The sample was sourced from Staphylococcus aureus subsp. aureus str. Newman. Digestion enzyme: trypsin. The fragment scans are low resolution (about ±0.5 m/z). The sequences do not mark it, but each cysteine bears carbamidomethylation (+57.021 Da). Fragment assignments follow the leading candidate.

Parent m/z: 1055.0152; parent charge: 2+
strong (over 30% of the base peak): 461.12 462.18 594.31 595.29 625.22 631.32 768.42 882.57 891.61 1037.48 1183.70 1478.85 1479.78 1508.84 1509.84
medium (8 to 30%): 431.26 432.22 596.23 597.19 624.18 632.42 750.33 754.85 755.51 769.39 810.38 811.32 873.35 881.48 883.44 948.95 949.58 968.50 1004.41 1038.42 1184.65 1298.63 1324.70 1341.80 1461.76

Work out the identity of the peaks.
631.32 (y5), 632.42 (y5 isotope), 750.33 (y6-H2O), 754.85 (y13++), 768.42 (y6), 769.39 (y6 isotope), 881.48 (y7), 891.61 (y16++), 948.95 (y17++), 968.50 (y8), 1183.70 (y10), 1184.65 (y10 isotope), 1298.63 (y11), 1324.70 (b13-NH3), 1341.80 (b13), 1461.76 (b14-NH3), 1478.85 (b14), 1479.78 (b14 isotope), 1508.84 (y13), 1509.84 (y13 isotope)

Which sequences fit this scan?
{"IVDGSEPLDNTSIHPESYK(+8)": "very high, 99%"}